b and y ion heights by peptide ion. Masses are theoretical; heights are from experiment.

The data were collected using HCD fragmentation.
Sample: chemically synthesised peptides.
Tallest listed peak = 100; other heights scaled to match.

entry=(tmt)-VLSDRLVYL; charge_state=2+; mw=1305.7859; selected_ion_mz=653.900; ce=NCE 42
|Mass|Int.|ion|
|-----|-----|-----|
|132.10|6|y(1)|
|295.17|38|y(2)|
|329.24|73|b(1)|
|400.75|100|b(5)(2+)|
|442.32|49|b(2)|
|457.29|15|b(6)(2+)|
|506.82|24|b(7)(2+)|
|507.32|7|y(4)|
|529.35|29|b(3)|
|588.35|13|b(8)(2+)|
|644.38|66|b(4)|
|663.42|64|y(5)|
|778.45|5|y(6)|
|800.48|2|b(5)|
|865.48|32|y(7)|
|978.56|39|y(8)|

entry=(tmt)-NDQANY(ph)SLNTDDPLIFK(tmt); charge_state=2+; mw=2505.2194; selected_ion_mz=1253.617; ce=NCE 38
|Mass|Int.|ion|
|-----|-----|-----|
|344.21|19|b(1)|
|376.28|54|y(1)|
|459.24|72|b(2)|
|523.34|71|y(2)|
|587.30|32|b(3)|
|636.43|29|y(3)|
|658.34|22|b(4)|
|749.51|6|y(4)|
|772.38|26|b(5)|
|846.57|100|y(5)|
|961.59|15|y(6)|
|1015.41|11|b(6)|
|1076.62|4|y(7)|
|1102.44|9|b(7)|
|1177.67|4|y(8)|
|1215.52|7|b(8)|
|1291.71|5|y(9)|
|1329.57|6|b(9)|
|1404.79|2|y(10)|
|1430.62|2|b(10)|
|1491.83|2|y(11)|
|1545.64|7|b(11)|
|1660.67|12|b(12)|

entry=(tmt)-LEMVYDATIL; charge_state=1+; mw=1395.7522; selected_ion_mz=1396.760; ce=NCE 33
|Mass|Int.|ion|
|-----|-----|-----|
|343.25|18|b(1)|
|472.30|47|b(2)|
|603.34|70|b(3)|
|702.41|66|b(4)|
|865.47|28|b(5)|
|980.50|100|b(6)|
|1051.53|35|b(7)|
|1152.58|44|b(8)|
|1265.66|11|b(9)|

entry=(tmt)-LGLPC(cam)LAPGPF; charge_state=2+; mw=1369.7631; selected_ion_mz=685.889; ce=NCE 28
|Mass|Int.|ion|
|-----|-----|-----|
|263.14|47|y(2)|
|320.16|13|y(3)|
|343.25|1|b(1)|
|400.28|1|b(2)|
|417.21|97|y(4)|
|488.25|5|y(5)|
|513.36|15|b(3)|
|770.44|5|b(5)|
|858.42|1|y(8)|
|883.53|18|b(6)|
|954.56|100|b(7)|
|1108.64|7|b(9)|

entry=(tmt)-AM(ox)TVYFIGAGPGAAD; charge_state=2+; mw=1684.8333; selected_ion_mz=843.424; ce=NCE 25
|Mass|Int.|ion|
|-----|-----|-----|
|205.08|2|y(2)|
|276.12|4|y(3)|
|430.19|100|y(5)|
|487.21|86|y(6)|
|558.25|13|y(7)|
|615.27|39|y(8)|
|648.36|25|b(4)|
|728.36|11|y(9)|
|811.42|33|b(5)|
|875.43|3|y(10)|
|958.49|62|b(6)|
|1071.57|88|b(7)|
|1128.60|34|b(8)|
|1199.63|96|b(9)|
|1256.65|93|b(10)|

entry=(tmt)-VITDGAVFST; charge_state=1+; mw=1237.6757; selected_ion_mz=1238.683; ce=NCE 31
|Mass|Int.|ion|
|-----|-----|-----|
|329.24|45|b(1)|
|442.32|38|b(2)|
|543.37|20|b(3)|
|658.40|86|b(4)|
|715.42|35|b(5)|
|786.46|100|b(6)|
|885.52|65|b(7)|
|1032.59|38|b(8)|
|1119.62|66|b(9)|

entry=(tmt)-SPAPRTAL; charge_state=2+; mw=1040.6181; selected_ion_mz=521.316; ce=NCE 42
|Mass|Int.|ion|
|-----|-----|-----|
|132.10|9|y(1)|
|203.14|10|y(2)|
|304.19|2|y(3)|
|317.20|49|b(1)|
|363.22|2|y(7)(2+)|
|369.73|26|b(5)(2+)|
|414.26|2|b(2)|
|420.25|7|b(6)(2+)|
|455.77|10|b(7)(2+)|
|460.29|1|y(4)|
|485.29|100|b(3)|
|557.34|14|y(5)|
|582.34|3|b(4)|
|628.38|4|y(6)|
|725.43|43|y(7)|
|839.49|1|b(6)|

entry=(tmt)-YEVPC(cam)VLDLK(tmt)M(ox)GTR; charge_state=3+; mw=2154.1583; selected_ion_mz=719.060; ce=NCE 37
|Mass|Int.|ion|
|-----|-----|-----|
|175.12|15|y(1)|
|276.17|3|y(2)|
|333.19|8|y(3)|
|393.23|15|b(1)|
|475.79|22|y(6)(2+)|
|522.28|62|b(2)|
|621.34|74|b(3)|
|718.40|3|b(4)|
|719.39|100|y(10)(2+)|
|767.92|9|y(11)(2+)|
|817.45|2|y(12)(2+)|
|838.48|9|b(10)(2+)|
|878.43|18|b(5)|
|977.50|9|b(6)|
|991.03|3|b(13)(2+)|
|1065.59|3|y(7)|
|1090.58|3|b(7)|
|1178.68|2|y(8)|
|1205.61|18|b(8)|
|1318.69|2|b(9)|
|1534.83|3|y(11)|

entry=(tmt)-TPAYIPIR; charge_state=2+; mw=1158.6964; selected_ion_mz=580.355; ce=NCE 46
|Mass|Int.|ion|
|-----|-----|-----|
|175.12|100|y(1)|
|288.20|5|y(2)|
|331.22|64|b(1)|
|385.26|47|y(3)|
|428.27|2|b(2)|
|498.34|7|y(4)|
|499.31|75|b(3)|
|661.40|10|y(5)|
|662.37|67|b(4)|
|732.44|9|y(6)|
|775.46|10|b(5)|
|829.49|33|y(7)|

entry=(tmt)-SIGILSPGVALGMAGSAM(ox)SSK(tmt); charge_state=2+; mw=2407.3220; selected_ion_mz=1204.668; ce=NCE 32
|Mass|Int.|ion|
|-----|-----|-----|
|317.20|25|b(1)|
|376.28|28|y(1)|
|430.29|25|b(2)|
|463.31|9|y(2)|
|487.31|30|b(3)|
|550.34|15|y(3)|
|600.39|62|b(4)|
|697.38|7|y(4)|
|713.48|80|b(5)|
|768.41|6|y(5)|
|800.51|100|b(6)|
|804.92|13|y(15)(2+)|
|912.47|11|y(7)|
|954.58|7|b(8)|
|983.50|13|y(8)|
|1053.65|22|b(9)|
|1124.69|14|b(10)|
|1237.77|14|b(11)|
|1284.65|14|y(11)|
|1355.69|8|y(12)|
|1608.83|17|y(15)|
|1695.86|6|y(16)|

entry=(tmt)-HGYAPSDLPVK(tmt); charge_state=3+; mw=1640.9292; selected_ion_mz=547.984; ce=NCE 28
|Mass|Int.|ion|
|-----|-----|-----|
|286.70|54|y(3)(2+)|
|294.16|3|b(3)(2+)|
|329.68|4|b(4)(2+)|
|343.24|5|y(4)(2+)|
|367.23|2|b(1)|
|376.28|22|y(1)|
|421.72|2|b(6)(2+)|
|424.25|2|b(2)|
|475.34|16|y(2)|
|479.24|84|b(7)(2+)|
|492.80|4|y(7)(2+)|
|535.78|6|b(8)(2+)|
|572.40|100|y(3)|
|584.30|2|b(9)(2+)|
|587.31|10|b(3)|
|658.35|38|b(4)|
|685.48|3|y(4)|
|800.51|2|y(5)|
|887.54|1|y(6)|
|957.46|27|b(7)|
|1070.55|14|b(8)|

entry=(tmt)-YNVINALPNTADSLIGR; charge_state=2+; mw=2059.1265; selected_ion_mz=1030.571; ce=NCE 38
|Mass|Int.|ion|
|-----|-----|-----|
|175.12|16|y(1)|
|232.14|8|y(2)|
|345.22|4|y(3)|
|393.23|31|b(1)|
|458.31|4|y(4)|
|507.28|77|b(2)|
|545.34|100|y(5)|
|606.34|65|b(3)|
|660.37|6|y(6)|
|719.43|27|b(4)|
|731.40|7|y(7)|
|832.45|4|y(8)|
|833.47|42|b(5)|
|834.46|12|y(16)(2+)|
|904.51|49|b(6)|
|946.50|4|y(9)|
|1017.59|41|b(7)|
|1043.55|49|y(10)|
|1156.63|15|y(11)|
|1227.67|13|y(12)|
|1228.69|6|b(9)|
|1341.71|20|y(13)|
|1454.80|17|y(14)|
|1553.86|3|y(15)|
|1667.91|5|y(16)|

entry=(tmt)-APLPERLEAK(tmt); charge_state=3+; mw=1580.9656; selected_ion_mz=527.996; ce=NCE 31
|Mass|Int.|ion|
|-----|-----|-----|
|301.21|55|b(1)|
|376.28|19|y(1)|
|398.26|3|b(2)|
|423.27|40|y(5)(2+)|
|447.27|13|b(6)(2+)|
|447.31|26|y(2)|
|503.82|3|b(7)(2+)|
|511.34|43|b(3)|
|536.32|8|y(7)(2+)|
|568.34|24|b(8)(2+)|
|576.36|27|y(3)|
|603.86|3|b(9)(2+)|
|641.39|100|y(9)(2+)|
|689.44|27|y(4)|
|737.44|24|b(5)|

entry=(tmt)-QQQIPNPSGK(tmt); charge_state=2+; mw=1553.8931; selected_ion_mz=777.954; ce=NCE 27
|Mass|Int.|ion|
|-----|-----|-----|
|358.23|17|b(1)|
|376.28|4|y(1)|
|414.74|1|y(6)(2+)|
|433.30|7|y(2)|
|486.29|10|b(2)|
|520.33|1|y(3)|
|614.35|27|b(3)|
|617.38|21|y(4)|
|727.43|81|b(4)|
|731.42|4|y(5)|
|828.48|100|y(6)|
|938.53|12|b(6)|
|941.56|9|y(7)|
|1069.62|3|y(8)|
|1122.61|2|b(8)|
|1179.63|1|b(9)|
|1197.68|5|y(9)|